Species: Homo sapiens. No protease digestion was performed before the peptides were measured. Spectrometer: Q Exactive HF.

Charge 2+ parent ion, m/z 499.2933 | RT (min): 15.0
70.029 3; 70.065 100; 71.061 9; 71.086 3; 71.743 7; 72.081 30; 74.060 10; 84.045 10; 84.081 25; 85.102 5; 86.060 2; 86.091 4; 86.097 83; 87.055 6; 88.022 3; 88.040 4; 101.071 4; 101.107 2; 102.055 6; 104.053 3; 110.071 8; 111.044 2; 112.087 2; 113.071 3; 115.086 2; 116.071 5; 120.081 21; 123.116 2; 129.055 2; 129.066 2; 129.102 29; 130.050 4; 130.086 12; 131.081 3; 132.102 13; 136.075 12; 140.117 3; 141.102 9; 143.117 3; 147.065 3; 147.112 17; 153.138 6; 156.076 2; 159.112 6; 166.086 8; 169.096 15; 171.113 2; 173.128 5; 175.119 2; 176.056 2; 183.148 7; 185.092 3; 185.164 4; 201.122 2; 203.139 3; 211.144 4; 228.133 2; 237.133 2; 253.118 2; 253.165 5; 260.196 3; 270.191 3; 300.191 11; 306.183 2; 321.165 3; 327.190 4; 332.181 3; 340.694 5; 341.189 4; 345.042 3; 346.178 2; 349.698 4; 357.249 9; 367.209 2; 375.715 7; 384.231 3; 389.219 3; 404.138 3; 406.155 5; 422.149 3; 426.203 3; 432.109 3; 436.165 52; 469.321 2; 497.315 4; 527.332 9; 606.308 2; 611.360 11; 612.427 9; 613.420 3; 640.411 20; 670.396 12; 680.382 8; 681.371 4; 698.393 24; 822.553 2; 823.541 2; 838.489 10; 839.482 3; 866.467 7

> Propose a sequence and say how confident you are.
{"IRNLNSPAL": 0.99}

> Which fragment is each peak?
mz,ion
70.065,imm. P
86.097,imm. L/I
87.055,imm. N
112.087,imm. R-17
132.102,y1
203.139,y2
253.165,b2-17
270.191,b2
300.191,y3
306.183,b5^2+
340.694,b6-18^2+
341.189,b6-17^2+
349.698,b6^2+
367.209,b3-17
384.231,b3
389.219,b7-18^2+
469.321,a4
497.315,b4
611.360,b5
670.396,a6
680.382,b6-18
681.371,b6-17
698.393,b6

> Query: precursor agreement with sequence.
The computed m/z is 499.2931; the error is therefore +0.4 ppm.

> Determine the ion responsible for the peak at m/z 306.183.
The peak at m/z 306.183 is assigned to b5^2+, which represents the first 5 residues (IRNLN), charge 2+.

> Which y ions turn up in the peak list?
y1, y2 and y3.

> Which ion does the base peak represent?
mz=70.065; ion=imm. P; description=the immonium ion of proline